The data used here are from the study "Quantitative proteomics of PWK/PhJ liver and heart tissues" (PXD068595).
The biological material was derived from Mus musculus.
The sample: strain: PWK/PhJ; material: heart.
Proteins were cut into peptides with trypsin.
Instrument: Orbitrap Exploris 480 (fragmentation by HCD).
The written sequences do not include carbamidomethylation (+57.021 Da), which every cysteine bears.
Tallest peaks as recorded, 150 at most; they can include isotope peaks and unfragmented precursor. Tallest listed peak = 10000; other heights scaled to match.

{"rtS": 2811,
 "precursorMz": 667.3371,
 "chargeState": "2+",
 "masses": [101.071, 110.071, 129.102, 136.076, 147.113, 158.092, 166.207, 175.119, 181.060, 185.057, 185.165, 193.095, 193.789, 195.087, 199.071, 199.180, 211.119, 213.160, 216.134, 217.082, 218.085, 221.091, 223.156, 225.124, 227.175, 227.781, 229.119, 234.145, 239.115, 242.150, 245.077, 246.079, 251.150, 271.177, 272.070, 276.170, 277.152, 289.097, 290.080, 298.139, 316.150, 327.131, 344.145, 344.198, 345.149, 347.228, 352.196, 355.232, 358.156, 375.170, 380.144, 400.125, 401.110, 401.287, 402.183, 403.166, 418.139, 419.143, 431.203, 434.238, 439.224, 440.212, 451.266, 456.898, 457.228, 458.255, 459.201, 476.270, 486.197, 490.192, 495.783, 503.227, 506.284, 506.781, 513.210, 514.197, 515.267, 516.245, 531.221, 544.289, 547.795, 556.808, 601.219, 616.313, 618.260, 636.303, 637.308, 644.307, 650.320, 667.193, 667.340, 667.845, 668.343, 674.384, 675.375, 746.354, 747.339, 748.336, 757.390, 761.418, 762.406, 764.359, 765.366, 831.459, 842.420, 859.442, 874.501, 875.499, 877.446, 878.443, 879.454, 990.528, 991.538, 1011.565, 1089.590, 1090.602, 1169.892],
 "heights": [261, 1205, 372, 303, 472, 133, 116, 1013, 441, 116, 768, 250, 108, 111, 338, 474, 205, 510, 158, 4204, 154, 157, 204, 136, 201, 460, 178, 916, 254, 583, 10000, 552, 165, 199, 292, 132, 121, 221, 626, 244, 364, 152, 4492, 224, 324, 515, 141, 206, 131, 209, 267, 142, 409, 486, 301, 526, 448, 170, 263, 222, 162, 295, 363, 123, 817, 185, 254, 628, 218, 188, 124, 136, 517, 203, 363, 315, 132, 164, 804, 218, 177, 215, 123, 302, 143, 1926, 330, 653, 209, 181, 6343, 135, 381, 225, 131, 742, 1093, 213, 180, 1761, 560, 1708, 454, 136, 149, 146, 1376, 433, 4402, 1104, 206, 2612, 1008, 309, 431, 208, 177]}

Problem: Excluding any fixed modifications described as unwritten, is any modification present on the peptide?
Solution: No, none to report.

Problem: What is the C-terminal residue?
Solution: The residue is lysine (K).

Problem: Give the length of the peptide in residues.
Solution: Its length is 11 residues.

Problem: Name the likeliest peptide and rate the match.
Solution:
  DEVILQCEISK (secure)

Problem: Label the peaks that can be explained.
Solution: immonium Q at 101.07; y1-18 at 129.10; y1 at 147.11; int VI-28 at 185.17; int IL-28 at 199.18; int VI at 213.16; y2-18 at 216.13; a2 at 217.08; a2 13C at 218.09; int IL at 227.18; int EV at 229.12; y2 at 234.15; int LQ at 242.15; b2 at 245.08; b2 13C at 246.08; int CE-18 at 272.07; int QC at 289.10; int CE at 290.08; a3 at 316.15; b3 at 344.15; b3 13C at 345.15; y3 at 347.23; int ILQ at 355.23; int QCE-18 at 400.13; int LQC at 402.18; int CEI at 403.17; int QCE at 418.14; int QCE 13C at 419.14; y7(2+) at 439.22; b4 at 457.23; y4-18 at 458.26; y4 at 476.27; int ILQC at 515.27; int LQCE at 531.22; y5 at 636.30; y5 13C at 637.31; p(2+) at 667.34; p(2+) 13C at 667.85; y6-18 at 746.35; y6-17 at 747.34; y6-17 13C at 748.34; y6 at 764.36; y6 13C at 765.37; y7-18 at 859.44; y7 at 877.45; y7 13C at 878.44; y7 13C2 at 879.45; y8 at 990.53; y8 13C at 991.54; y9 at 1089.59; y9 13C at 1090.60

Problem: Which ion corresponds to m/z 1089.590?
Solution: Ion: y9. m/z: 1089.590. Corresponds to the last 9 residues (VILQCEISK), charge 1+.

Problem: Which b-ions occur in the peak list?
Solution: b2, b3 and b4.

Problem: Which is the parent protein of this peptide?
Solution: Titin (Ttn, A2ASS6), residues 13822 to 13832.